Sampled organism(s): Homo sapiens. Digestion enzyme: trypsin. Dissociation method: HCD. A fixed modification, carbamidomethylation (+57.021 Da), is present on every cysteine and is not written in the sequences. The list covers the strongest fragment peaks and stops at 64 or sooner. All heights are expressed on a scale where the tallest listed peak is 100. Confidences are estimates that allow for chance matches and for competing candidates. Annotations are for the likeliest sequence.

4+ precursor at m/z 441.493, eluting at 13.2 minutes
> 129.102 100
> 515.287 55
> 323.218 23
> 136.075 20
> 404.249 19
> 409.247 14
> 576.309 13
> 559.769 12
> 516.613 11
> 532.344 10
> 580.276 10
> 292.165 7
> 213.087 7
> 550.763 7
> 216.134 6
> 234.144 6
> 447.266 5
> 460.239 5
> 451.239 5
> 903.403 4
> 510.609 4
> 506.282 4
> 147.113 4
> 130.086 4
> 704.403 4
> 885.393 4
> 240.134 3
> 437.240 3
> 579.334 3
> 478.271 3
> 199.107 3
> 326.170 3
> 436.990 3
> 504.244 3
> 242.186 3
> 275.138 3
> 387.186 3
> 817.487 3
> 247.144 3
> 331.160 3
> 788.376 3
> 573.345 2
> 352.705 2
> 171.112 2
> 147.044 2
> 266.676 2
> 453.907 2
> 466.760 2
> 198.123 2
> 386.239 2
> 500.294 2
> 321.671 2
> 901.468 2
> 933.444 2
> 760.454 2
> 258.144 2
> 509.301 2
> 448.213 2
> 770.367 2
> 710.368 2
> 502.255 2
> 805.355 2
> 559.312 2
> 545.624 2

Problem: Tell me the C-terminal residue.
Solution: K, lysine.

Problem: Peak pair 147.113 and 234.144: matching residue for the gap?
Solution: Gap 87.031: serine (S), residue mass 87.032.

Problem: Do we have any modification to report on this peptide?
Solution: None to report.

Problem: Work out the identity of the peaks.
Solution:
147.113 y1
234.144 y2
404.249 y4
532.344 y5
266.676 y5++
323.218 y6++
760.454 y7
509.301 y9++
573.345 y10++
478.271 y13+++
516.613 y14+++
559.312 y15+++
216.134 b2
331.160 b3
502.255 b9++
559.769 b10++
453.907 b12+++
510.609 b14+++
129.102 y1-H2O
130.086 y1-NH3
386.239 y4-H2O
500.294 y9-H2O++
198.123 b2-H2O
199.107 b2-NH3
550.763 b10-H2O++
436.990 prec-H2O++++
437.240 prec-NH3++++
240.134 int GLS-H2O
258.144 int GLS
387.186 int EKE

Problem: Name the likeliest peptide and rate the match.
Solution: SKDGTEKEKDIKGLSK, secure, 99%